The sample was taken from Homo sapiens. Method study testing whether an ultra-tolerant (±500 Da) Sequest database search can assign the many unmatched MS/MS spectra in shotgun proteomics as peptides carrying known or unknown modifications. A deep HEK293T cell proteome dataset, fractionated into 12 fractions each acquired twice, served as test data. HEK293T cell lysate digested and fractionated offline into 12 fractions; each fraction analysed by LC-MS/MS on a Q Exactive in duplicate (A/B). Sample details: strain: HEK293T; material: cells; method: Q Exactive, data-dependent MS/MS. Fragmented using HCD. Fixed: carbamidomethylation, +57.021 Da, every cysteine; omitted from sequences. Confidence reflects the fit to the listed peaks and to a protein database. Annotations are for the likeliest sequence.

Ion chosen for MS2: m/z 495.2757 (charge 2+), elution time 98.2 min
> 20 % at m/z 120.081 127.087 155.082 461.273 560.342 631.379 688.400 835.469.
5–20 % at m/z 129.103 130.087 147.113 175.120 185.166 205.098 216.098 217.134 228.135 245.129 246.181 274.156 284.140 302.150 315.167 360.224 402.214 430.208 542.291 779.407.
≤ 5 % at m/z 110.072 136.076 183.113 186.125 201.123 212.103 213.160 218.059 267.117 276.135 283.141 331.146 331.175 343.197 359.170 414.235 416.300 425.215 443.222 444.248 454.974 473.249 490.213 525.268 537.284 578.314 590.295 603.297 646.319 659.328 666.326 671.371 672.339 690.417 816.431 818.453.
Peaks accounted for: [(120.081, "imm F"), (127.087, "a2"), (129.103, "y1-18"), (130.087, "y1-17"), (147.113, "y1"), (155.082, "b2"), (183.113, "int VT-18"), (201.123, "int VT"), (205.098, "int FG"), (216.098, "int TN"), (217.134, "int PF-28"), (228.135, "int GAV"), (245.129, "int PF"), (246.181, "y2"), (274.156, "a3"), (276.135, "int FGA"), (284.140, "b3-18"), (302.150, "b3"), (315.167, "int VTN"), (331.175, "a4"), (343.197, "y3-17"), (359.170, "b4"), (360.224, "y3"), (402.214, "a5"), (414.235, "int VTNV"), (430.208, "b5"), (444.248, "y4-17"), (461.273, "y4"), (560.342, "y5"), (631.379, "y6"), (671.371, "y7-17"), (688.400, "y7"), (835.469, "y8")]
ID: GPFGAVTNVK, probability 99%
PTMs: none | Chemical formula: C45H72N12O13 | Monoisotopic mass: 988.5342 Da | Error: +2.7 ppm | Matched intensity: 84% | Measured neutral mass: 988.537 Da | Stretches of unproven order: G1-P2